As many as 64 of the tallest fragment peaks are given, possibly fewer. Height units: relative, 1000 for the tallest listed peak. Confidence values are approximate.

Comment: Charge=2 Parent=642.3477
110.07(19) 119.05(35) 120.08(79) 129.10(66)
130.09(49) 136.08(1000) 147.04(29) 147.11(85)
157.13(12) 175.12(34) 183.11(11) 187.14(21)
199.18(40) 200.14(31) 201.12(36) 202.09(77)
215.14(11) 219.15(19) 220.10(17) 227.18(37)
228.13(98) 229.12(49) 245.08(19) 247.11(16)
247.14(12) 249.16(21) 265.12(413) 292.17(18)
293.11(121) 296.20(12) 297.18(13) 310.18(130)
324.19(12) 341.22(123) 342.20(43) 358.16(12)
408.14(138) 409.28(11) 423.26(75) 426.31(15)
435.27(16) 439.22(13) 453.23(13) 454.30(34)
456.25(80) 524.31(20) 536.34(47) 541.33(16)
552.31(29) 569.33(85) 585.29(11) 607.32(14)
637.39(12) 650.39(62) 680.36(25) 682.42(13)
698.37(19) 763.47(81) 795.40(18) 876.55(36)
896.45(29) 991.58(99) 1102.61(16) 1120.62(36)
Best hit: YEDLLNLLYK
Assignment confidence: firm, 99%
Modifications: none | Calculated monoisotopic mass: 1282.6809 Da | Error: -0.0 ppm | Share of listed intensity explained: 79% | Backbone bonds with an ion: 9 of 9 | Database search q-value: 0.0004 | Neutral mass: 1282.681 Da | Stretches of unproven order: none
Peak identities: y1-H2O 129.10, y1-NH3 130.09, immonium Y 136.08, y1 147.11, LL-CO internal 199.18, LN-CO internal 200.14, DL-CO internal 201.12, LL internal 227.18, LN internal 228.13, DL internal 229.12, ED internal 245.08, a2 265.12, y2-H2O 292.17, b2 293.11, y2 310.18, LLN internal 341.22, EDL internal 358.16, b3 408.14, y3 423.26, LLNL internal 454.30, DLLN internal 456.25, y4 536.34, y9-NH3++ 552.31, y5 650.39, y6 763.47, y7 876.55, y8 991.58, y9-H2O 1102.61, y9 1120.62

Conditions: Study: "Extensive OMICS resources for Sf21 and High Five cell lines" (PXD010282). Organisms in this study: Spodoptera frugiperda and Trichoplusia ni. Experimental condition: strain: Sf21; material: cells; extract: tryptic peptides, high pH reversed-phase prefractionated; method: MaxQuant Andromeda peak list, HCD FTMS. Proteins were digested with trypsin. Charge deconvolution was applied to those fragments whose charge was readable.